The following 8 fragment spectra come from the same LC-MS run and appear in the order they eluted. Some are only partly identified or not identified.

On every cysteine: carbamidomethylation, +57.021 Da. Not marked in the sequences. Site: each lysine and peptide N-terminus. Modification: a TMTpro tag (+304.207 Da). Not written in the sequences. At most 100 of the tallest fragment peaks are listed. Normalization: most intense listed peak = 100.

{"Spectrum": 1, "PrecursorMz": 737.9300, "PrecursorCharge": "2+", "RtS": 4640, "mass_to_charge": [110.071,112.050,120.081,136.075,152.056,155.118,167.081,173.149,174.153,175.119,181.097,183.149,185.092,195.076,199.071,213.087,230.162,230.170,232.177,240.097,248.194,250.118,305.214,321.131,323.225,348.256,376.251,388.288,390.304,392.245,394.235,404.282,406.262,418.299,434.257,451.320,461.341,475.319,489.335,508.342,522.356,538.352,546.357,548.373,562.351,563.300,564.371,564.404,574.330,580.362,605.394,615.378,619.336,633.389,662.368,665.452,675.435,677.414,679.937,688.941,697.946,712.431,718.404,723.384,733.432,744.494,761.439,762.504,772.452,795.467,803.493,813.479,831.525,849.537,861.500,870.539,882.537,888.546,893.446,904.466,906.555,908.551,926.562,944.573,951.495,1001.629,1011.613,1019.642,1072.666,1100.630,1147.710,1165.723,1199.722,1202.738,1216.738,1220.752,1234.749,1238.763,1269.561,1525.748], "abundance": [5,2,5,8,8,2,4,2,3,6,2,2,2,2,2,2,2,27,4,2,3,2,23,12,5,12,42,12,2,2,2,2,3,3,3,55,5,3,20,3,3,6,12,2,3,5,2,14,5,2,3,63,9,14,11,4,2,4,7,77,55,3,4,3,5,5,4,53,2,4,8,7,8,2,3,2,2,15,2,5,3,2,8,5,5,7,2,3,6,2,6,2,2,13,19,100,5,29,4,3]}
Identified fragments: 305.214 is tag ion, 348.256 is a1, 376.251 is b1, 451.320 is y1, 461.341 is a2, 489.335 is b2, 546.357 is b3, 564.404 is y2, 615.378 is b4-H3PO4, 665.452 is y3, 688.941 is parent-H3PO4++, 712.431 is b5-H3PO4, 744.494 is y4-H2O, 762.504 is y4, 813.479 is b6-H3PO4, 831.525 is y5-H3PO4, 888.546 is y6-H3PO4, 893.446 is b6-H2O, 926.562 is b7-H3PO4, 1001.629 is y7-H3PO4
Putative IDs:
  ALGS[+79.9663]PTLK (firm, 99%)
Modifications: phosphorylation on S4
Error: +0.1 ppm

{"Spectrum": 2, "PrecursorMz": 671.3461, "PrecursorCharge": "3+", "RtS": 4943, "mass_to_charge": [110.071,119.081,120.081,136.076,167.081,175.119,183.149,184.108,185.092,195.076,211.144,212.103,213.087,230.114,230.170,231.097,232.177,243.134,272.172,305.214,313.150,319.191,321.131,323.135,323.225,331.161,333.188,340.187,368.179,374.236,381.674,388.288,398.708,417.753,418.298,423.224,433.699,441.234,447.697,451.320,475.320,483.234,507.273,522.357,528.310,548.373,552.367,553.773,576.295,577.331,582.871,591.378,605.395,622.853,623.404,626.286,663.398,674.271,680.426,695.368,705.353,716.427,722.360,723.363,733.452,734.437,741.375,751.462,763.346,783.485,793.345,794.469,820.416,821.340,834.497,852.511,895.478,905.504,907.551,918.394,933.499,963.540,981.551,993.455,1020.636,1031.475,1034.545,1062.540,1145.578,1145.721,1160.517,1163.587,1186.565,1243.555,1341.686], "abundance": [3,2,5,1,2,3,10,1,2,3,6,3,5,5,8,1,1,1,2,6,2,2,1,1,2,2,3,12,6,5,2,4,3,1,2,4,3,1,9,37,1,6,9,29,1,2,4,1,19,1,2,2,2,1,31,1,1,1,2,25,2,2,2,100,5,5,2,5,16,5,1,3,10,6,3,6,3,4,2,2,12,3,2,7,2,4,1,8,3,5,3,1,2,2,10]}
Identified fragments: 120.081 is Imm-F, 183.149 is PL-CO internal, 211.144 is PL internal, 212.103 is TQ-H2O internal, 213.087 is ET-H2O internal, 230.114 is TQ internal, 231.097 is ET internal, 243.134 is LE internal, 305.214 is tag ion, 313.150 is TQT-H2O internal, 331.161 is TQT internal, 340.187 is PLE internal, 417.753 is y5-H2O++, 441.234 is PLET internal, 451.320 is y1, 507.273 is b2, 522.357 is y2, 576.295 is b3-H3PO4, 605.395 is y3-H2O, 623.404 is y3, 674.271 is b3, 723.363 is b4-H3PO4, 733.452 is y4-H2O, 734.437 is y4-NH3, 751.462 is y4, 793.345 is a4, 820.416 is b5-H3PO4, 821.340 is b4, 834.497 is y5-H2O, 852.511 is y5, 918.394 is b5, 933.499 is b6-H3PO4, 963.540 is y6-H2O, 981.551 is y6, 1031.475 is b6, 1062.540 is b7-H3PO4, 1160.517 is b7, 1163.587 is b8-H3PO4, 1243.555 is b8-H2O
Putative IDs:
  SDS[+79.9663]FPLETQTAK (good, 95%)
Modifications: phosphorylation on S3
Error: +0.2 ppm

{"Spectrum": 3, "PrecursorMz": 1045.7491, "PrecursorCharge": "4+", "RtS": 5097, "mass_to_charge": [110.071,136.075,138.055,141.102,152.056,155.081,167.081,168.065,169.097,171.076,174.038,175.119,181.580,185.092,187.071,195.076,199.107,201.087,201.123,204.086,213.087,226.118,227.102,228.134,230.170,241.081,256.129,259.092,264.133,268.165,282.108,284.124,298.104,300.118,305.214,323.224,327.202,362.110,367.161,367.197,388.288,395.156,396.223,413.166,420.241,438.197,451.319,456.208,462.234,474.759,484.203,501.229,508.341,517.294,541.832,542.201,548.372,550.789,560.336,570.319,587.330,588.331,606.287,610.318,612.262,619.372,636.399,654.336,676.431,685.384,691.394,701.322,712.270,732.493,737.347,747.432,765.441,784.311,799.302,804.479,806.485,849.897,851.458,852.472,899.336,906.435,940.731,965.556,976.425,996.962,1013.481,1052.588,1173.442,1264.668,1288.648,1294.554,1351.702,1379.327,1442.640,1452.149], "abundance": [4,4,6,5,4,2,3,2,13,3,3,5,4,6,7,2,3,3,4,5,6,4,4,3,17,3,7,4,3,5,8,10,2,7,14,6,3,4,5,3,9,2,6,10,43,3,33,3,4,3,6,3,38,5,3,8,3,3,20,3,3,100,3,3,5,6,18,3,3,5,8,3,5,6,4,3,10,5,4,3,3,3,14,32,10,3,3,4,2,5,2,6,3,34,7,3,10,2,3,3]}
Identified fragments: 141.102 is PA-CO internal, 155.081 is PG internal, 167.081 is SP-H2O internal, 169.097 is PA internal, 185.092 is SP internal, 187.071 is GE internal, 199.107 is PT internal, 201.087 is EA internal, 201.123 is LS internal, 213.087 is PD internal, 226.118 is QP internal, 228.134 is VQ internal, 241.081 is EE-H2O internal, 256.129 is SPA internal, 259.092 is EE internal, 268.165 is PAV internal, 282.108 is SPD-H2O internal, 284.124 is PGE internal, 300.118 is SPD internal, 305.214 is tag ion, 362.110 is PPS[+79.9663] internal, 396.223 is PAVQ internal, 413.166 is PGEE internal, 420.241 is b1, 451.319 is y1, 484.203 is PGEEA internal, 508.341 is y2, 517.294 is b2, 560.336 is a3, 570.319 is b3-H2O, 588.331 is b3, 612.262 is PGEEAQ internal, 619.372 is y3-NH3, 636.399 is y3, 685.384 is b4, 747.432 is y4-H2O, 765.441 is y4, 851.458 is b6-H3PO4, 852.472 is y5, 965.556 is y6, 1052.588 is y7, 1264.668 is y9, 1351.702 is y10
Putative IDs:
  DPAPPS[+79.9663]PTSTSPAVQPGEEAQGDDLSPDSLSEQGK (fair, 75%)
  DPAPPSPTSTS[+79.9663]PAVQPGEEAQGDDLSPDSLSEQGK (speculative, 10%)

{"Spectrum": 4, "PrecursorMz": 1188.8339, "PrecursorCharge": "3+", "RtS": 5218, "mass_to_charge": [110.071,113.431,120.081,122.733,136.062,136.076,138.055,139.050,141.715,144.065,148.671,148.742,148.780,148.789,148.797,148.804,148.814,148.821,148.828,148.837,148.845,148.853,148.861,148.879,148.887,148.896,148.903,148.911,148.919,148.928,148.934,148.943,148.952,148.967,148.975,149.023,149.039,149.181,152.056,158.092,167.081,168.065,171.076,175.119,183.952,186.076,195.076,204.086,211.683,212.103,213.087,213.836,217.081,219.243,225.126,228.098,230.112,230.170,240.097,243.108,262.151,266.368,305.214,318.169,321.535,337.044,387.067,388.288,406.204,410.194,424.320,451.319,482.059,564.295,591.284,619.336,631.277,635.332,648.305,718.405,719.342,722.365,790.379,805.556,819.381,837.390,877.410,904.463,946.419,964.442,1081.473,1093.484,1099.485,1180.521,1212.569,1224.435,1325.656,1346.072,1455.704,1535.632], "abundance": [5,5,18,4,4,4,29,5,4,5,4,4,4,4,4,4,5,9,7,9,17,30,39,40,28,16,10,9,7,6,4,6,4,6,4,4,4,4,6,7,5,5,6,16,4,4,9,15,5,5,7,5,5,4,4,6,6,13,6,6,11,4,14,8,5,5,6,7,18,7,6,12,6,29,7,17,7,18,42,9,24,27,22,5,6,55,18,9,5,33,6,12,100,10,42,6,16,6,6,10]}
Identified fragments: 120.081 is Imm-F, 158.092 is y1-NH3, 175.119 is y1, 212.103 is TQ-H2O internal, 217.081 is DT internal, 230.112 is TQ internal, 243.108 is GGQ internal, 262.151 is y2, 305.214 is tag ion, 406.204 is y4, 564.295 is b3, 591.284 is y6, 631.277 is y7-NH3, 635.332 is b4, 648.305 is y7, 719.342 is y8, 722.365 is b5, 790.379 is y9, 819.381 is b6-H2O, 837.390 is b6, 877.410 is y10, 964.442 is y11, 1081.473 is b8-H2O, 1093.484 is y12, 1099.485 is b8, 1180.521 is y13, 1212.569 is b9, 1325.656 is b10
Putative IDs:
  GSDASDFDLLETQSACS[+79.9663]DTSESSAAGGQGSSR (speculative, 35%)
  GSDASDFDLLETQS[+79.9663]ACSDTSESSAAGGQGSSR (speculative, 20%)
  GSDASDFDLLETQSACSDT[+79.9663]SESSAAGGQGSSR (speculative, 20%)
  GSDASDFDLLET[+79.9663]QSACSDTSESSAAGGQGSSR (speculative, 15%)

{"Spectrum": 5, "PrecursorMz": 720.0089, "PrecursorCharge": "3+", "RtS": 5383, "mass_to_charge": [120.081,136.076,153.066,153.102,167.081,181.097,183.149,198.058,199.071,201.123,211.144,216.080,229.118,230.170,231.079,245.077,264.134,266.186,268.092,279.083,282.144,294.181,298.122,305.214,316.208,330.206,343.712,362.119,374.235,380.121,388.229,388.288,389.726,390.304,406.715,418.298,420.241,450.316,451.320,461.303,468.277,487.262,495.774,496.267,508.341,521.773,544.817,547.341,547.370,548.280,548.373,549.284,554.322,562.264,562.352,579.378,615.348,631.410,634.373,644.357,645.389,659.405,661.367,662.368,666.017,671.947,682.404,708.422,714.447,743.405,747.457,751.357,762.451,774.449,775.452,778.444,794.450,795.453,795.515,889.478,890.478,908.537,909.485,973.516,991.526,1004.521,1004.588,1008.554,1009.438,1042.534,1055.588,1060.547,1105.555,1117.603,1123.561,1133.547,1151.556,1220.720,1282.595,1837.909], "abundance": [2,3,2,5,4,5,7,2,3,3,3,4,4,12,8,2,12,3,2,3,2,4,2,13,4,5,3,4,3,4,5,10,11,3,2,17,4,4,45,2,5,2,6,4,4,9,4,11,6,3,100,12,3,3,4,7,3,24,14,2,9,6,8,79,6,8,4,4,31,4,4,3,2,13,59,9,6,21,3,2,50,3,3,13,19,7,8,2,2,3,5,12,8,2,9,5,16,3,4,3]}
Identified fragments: 201.123 is DL-CO internal, 229.118 is DL internal, 245.077 is ED internal, 279.083 is MM[+15.9949] internal, 305.214 is tag ion, 316.208 is y3-H3PO4++, 389.726 is y4-H3PO4++, 390.304 is a1, 418.298 is b1, 451.320 is y1, 547.341 is b2, 548.373 is y2, 631.410 is y3-H3PO4, 634.373 is a3, 644.357 is b3-H2O, 662.368 is b3, 747.457 is a4, 775.452 is b4, 778.444 is y4-H3PO4, 890.478 is b5, 909.485 is y5-H3PO4, 973.516 is b6-H2O, 991.526 is b6, 1123.561 is a7, 1133.547 is b7-H2O, 1151.556 is b7, 1282.595 is b8
Putative IDs:
  LEDLDTCMM[+15.9949]T[+79.9663]PK (firm, 99%)
Modifications: oxidation on M9 and phosphorylation on T10
Error: -0.3 ppm

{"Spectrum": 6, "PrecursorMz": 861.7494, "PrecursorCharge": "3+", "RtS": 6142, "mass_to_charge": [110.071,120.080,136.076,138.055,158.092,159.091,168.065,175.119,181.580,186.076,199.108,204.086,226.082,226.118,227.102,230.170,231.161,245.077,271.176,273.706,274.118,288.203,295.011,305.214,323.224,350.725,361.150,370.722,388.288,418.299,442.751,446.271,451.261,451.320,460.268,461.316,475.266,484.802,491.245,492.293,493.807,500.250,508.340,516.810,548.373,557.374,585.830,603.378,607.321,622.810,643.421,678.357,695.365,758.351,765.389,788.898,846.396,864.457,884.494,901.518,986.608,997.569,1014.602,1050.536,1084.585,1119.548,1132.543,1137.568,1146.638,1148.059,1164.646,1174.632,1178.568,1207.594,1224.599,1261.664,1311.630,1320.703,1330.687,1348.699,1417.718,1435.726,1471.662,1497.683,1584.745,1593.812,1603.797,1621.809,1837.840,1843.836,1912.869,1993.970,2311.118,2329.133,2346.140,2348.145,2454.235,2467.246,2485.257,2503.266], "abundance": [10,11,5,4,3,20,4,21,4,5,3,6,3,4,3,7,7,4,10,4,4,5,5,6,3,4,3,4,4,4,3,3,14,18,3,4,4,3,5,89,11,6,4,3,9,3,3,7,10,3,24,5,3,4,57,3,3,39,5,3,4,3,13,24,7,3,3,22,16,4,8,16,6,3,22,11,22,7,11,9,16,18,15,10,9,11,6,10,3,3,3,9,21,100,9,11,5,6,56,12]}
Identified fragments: 120.080 is Imm-F, 158.092 is y1-NH3, 159.091 is Imm-W, 175.119 is y1, 231.161 is b1++, 271.176 is y2-NH3, 274.118 is SW internal, 288.203 is y2, 305.214 is tag ion, 350.725 is b4-H3PO4++, 361.150 is SSW internal, 451.261 is b6-H3PO4++, 461.316 is b1, 475.266 is y4-NH3, 491.245 is b6-H2O++, 492.293 is y4, 500.250 is b6++, 557.374 is b2-NH3, 607.321 is y5, 643.421 is b3-H3PO4, 678.357 is y6, 758.351 is b11-H2O++, 765.389 is y7, 864.457 is y8, 901.518 is b6-H3PO4, 1014.602 is b7-H3PO4, 1050.536 is y9, 1119.548 is y10-H2O, 1137.568 is y10, 1174.632 is b8-H3PO4, 1224.599 is y11, 1261.664 is b9-H3PO4, 1311.630 is y12, 1348.699 is b10-H3PO4, 1435.726 is b11-H3PO4, 1471.662 is y13, 1584.745 is y14, 1621.809 is b12-H3PO4, 1993.970 is b16-H3PO4
Putative IDs:
  RLS[+79.9663]GSNLCSSSWVSADGFLR (good, 95%)
Modifications: phosphorylation on S3
Error: -0.4 ppm

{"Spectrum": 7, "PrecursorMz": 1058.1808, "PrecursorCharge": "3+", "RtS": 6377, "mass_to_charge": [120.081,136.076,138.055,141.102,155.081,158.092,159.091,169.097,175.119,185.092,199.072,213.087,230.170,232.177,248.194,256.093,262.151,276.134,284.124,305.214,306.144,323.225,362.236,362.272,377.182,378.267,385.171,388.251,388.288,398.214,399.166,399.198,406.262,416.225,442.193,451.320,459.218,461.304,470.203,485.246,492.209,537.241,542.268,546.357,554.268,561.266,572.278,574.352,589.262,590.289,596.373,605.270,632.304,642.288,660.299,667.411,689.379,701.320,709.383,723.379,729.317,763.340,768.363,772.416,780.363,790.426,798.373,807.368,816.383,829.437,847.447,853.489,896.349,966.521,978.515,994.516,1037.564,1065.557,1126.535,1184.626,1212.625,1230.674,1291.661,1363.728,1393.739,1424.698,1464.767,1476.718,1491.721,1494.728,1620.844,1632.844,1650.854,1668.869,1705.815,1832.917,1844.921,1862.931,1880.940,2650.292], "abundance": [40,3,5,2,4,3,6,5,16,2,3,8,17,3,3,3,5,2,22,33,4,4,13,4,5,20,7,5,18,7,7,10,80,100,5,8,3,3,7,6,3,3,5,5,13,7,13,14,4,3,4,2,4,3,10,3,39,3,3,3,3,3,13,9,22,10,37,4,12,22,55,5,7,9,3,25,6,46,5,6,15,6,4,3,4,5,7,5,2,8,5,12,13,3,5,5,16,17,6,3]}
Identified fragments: 120.081 is Imm-F, 136.076 is Imm-Y, 141.102 is PA-CO internal, 155.081 is PG internal, 158.092 is y1-NH3, 159.091 is Imm-W, 169.097 is PA internal, 175.119 is y1, 185.092 is PD-CO internal, 213.087 is PD internal, 262.151 is y2, 276.134 is GFA internal, 284.124 is PAD internal, 305.214 is tag ion, 306.144 is TGF internal, 377.182 is TGFA internal, 378.267 is a1, 385.171 is PADT internal, 398.214 is y4-H2O, 399.166 is PDW internal, 399.198 is y4-NH3, 406.262 is b1, 416.225 is y4, 442.193 is PADTG internal, 470.203 is PDWA internal, 485.246 is y5-H3PO4, 546.357 is a3, 572.278 is y6-H3PO4, 574.352 is b3, 589.262 is PADTGF internal, 596.373 is YK internal, 667.411 is AYK internal, 689.379 is b4, 701.320 is y7-H3PO4, 772.416 is b5-H2O, 790.426 is b5, 798.373 is y8-H3PO4, 829.437 is b6-H2O, 847.447 is b6, 853.489 is WAYK internal, 896.349 is y8, 966.521 is a7, 994.516 is b7, 1037.564 is a8, 1065.557 is b8, 1184.626 is a9, 1212.625 is b9, 1230.674 is y9-H3PO4, 1291.661 is b10-H2O, 1393.739 is y10-H3PO4, 1424.698 is b11, 1464.767 is y11-H3PO4, 1491.721 is y10, 1650.854 is y12-H3PO4, 1862.931 is y14-H3PO4
Putative IDs:
  TPADTGFAFPDWAYKPESS[+79.9663]PGSR (firm, 98%)
Modifications: phosphorylation on S19
Error: +0.2 ppm

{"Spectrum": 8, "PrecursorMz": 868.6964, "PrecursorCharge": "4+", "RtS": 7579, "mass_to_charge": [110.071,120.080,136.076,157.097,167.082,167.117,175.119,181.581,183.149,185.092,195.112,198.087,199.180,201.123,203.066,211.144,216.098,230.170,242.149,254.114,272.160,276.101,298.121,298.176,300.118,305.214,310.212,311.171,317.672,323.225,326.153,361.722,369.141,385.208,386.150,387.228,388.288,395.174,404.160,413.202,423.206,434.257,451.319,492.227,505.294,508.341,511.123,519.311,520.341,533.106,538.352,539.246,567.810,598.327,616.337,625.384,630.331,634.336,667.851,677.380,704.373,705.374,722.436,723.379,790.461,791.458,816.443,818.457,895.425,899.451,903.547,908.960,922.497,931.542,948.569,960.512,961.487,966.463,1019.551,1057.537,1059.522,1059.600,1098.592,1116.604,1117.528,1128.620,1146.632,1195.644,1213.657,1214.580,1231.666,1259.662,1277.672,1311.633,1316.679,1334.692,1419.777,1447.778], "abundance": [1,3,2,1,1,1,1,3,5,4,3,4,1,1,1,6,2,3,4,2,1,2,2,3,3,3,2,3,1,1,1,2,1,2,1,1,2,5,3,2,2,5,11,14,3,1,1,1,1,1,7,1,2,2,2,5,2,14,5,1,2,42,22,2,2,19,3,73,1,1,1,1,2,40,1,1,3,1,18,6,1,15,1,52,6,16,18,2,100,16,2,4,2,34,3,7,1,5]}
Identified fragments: 157.097 is SP-CO internal, 167.082 is SP-H2O internal, 167.117 is PP-CO internal, 183.149 is PI-CO internal, 185.092 is SP internal, 195.112 is PP internal, 198.087 is QS-H2O internal, 203.066 is DS internal, 211.144 is PI internal, 216.098 is QS internal, 242.149 is LQ internal, 272.160 is GLT internal, 276.101 is SMG internal, 298.176 is SPI internal, 300.118 is DSP internal, 305.214 is tag ion, 310.212 is PIV internal, 326.153 is PPM internal, 361.722 is y4++, 385.208 is AEAL internal, 404.160 is QSMG internal, 413.202 is DSPI internal, 423.206 is PPPM internal, 434.257 is b1, 451.319 is y1, 505.294 is b2, 520.341 is y2-H2O, 538.352 is y2, 625.384 is y3, 634.336 is b3, 677.380 is a4, 705.374 is b4, 722.436 is y4, 790.461 is a5, 791.458 is y5-H3PO4, 818.457 is b5, 903.547 is a6, 922.497 is y6-H3PO4, 931.542 is b6, 1019.551 is y7-H3PO4, 1059.600 is b7, 1116.604 is y8-H3PO4, 1117.528 is y7, 1128.620 is b8-H2O, 1146.632 is b8, 1213.657 is y9-H3PO4, 1214.580 is y8, 1259.662 is b9-H2O, 1277.672 is b9, 1311.633 is y9, 1316.679 is b10-H2O, 1334.692 is b10, 1419.777 is a11, 1447.778 is b11
Putative IDs:
  EAEALLQSMGLTTDSPIVPPPMS[+79.9663]PSSK (firm, 99%)
Modifications: phosphorylation on S23
Error: -0.3 ppm

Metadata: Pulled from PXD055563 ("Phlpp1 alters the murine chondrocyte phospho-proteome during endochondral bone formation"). The specimen is from Mus musculus. Experimental condition: material: chondrocytes; extract: phosphopeptide enriched (Fe-NTA); fraction: 05. Protein digestion was performed with trypsin. The mass spectrometer used for acquisition was Orbitrap Fusion Lumos.